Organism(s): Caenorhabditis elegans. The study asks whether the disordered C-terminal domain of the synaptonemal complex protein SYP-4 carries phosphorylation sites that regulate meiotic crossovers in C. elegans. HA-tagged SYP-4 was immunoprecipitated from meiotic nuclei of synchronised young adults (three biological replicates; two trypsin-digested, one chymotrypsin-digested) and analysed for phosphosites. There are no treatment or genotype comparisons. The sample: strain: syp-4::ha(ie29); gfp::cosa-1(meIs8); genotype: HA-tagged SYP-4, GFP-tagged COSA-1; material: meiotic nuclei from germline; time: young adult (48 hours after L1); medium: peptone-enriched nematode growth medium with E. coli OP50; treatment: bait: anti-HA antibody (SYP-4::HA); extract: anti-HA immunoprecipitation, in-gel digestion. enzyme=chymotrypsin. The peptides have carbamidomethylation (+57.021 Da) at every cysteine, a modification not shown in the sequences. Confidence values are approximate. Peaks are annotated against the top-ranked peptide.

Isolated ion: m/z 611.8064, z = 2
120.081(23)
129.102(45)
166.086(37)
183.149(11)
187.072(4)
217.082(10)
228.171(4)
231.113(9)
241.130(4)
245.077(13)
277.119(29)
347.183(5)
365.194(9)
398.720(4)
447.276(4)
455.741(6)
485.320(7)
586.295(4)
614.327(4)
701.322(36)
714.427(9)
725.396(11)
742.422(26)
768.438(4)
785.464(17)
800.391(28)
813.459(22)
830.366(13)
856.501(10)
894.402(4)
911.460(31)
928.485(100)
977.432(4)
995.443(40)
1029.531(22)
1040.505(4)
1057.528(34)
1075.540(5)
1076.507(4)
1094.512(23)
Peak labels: b8 928.49, y8 995.44, y1 166.09, b9 1057.53, b8-NH3 911.46, y2-H2O 277.12, b6 742.42, imm(F) 120.08, y9 1094.51, a9 1029.53, b7 813.46, a7 785.46, DE internal 245.08, b6-NH3 725.40, DE-CO internal 217.08, a6 714.43, b4 485.32, b8-H2O++ 455.74, b2 228.17, b9-NH3 1040.51, b7-NH3++ 398.72, y7 894.40, AD internal 187.07, y8-H2O 977.43, y9-H2O 1076.51
Ranking:
1. KVTRQEADEF (confidence 0.99)
Modified residues: none
Explained intensity: 72%
Backbone bonds with an ion: 8 of 9
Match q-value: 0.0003
Protein match: 3-ketoacyl-CoA thiolase, mitochondrial (acaa-2, O45552)
Species: Caenorhabditis elegans